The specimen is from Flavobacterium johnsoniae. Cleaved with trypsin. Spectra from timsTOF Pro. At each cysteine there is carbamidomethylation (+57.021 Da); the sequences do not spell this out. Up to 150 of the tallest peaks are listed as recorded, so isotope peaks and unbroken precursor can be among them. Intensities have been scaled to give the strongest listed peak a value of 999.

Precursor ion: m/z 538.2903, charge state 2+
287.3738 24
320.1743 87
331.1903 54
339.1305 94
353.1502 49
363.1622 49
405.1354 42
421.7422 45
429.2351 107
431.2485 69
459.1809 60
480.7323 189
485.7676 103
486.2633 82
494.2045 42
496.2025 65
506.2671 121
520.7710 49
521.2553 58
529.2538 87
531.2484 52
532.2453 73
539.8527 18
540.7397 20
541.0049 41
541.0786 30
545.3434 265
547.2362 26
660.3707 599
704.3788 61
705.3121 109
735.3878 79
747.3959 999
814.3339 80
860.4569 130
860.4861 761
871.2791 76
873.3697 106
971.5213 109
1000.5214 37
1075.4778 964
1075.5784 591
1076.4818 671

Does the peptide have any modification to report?
No, none to report.

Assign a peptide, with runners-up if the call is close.
1) SQLSDIEKR	near certain, 99%

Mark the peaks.
| m/z | ion |
|---|---|
| 421.7422 | y7-H2O(2+) |
| 429.2351 | int(LSDI) |
| 485.7676 | y8-H2O(2+) |
| 486.2633 | y8-NH3(2+) |
| 531.2484 | b5 |
| 545.3434 | y4 |
| 660.3707 | y5 |
| 747.3959 | y6 |
| 860.4861 | y7 |
| 971.5213 | y8-NH3 |
| 1075.5784 | prec |

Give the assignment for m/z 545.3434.
m/z 545.3434 is identified as y4, representing the last 4 residues (IEKR), charge 1+.

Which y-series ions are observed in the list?
y4, y5, y6 and y7.

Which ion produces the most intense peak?
m/z: 747.3959 | Ion: y6 | Description: the last 6 residues (SDIEKR), charge 1+

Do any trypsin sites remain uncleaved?
Cleavage was missed after K8, for a total of 1.